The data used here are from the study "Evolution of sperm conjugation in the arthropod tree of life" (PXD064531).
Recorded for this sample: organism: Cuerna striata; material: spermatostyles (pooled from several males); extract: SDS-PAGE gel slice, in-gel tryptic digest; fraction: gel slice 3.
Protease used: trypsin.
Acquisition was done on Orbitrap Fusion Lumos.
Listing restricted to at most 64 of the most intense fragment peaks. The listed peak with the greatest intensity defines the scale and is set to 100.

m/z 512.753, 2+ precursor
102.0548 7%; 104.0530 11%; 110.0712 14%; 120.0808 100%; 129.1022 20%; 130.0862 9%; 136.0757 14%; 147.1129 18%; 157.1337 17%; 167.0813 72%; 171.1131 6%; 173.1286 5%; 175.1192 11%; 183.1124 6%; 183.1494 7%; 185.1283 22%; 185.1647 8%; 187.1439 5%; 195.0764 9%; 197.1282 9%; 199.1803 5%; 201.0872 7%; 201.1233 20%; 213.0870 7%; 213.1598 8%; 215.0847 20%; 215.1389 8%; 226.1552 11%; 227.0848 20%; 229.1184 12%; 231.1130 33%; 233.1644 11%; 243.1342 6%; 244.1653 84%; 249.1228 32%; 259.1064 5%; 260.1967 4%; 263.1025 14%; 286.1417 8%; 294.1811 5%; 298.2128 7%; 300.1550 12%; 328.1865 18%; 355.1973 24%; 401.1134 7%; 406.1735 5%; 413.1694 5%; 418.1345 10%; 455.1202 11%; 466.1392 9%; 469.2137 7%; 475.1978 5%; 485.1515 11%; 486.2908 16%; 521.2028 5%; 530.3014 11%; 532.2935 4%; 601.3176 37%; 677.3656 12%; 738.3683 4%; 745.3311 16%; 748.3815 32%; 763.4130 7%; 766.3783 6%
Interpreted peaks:
ion	m/z
y1+ +K	147.1129
y2+ +P	244.1653
y4+ +LE	486.2908
y5+ +D	601.3176
y6+ +F	748.3815
y1-H2O+	129.1022
y1-NH3+	130.0862
y2-H2O+	226.1552
y3-H2O+	355.1973
b2-H2O+	259.1064
b3-H2O+	406.1735
b4-H2O+	521.2028
a1+	102.0548
a2+	249.1228
immonium F	120.0808
Candidates, best first:
1. EFFDLEPK (confidence 99%)
Modified residues: none
Chemical formula: C49H69N9O15
Theoretical neutral mass: 1023.4913 Da
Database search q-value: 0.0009
Protein match: Uncharacterized protein (g.13280, A0A1B6FRA3)
Protein positions: 139-146
Neutral mass: 1023.491 Da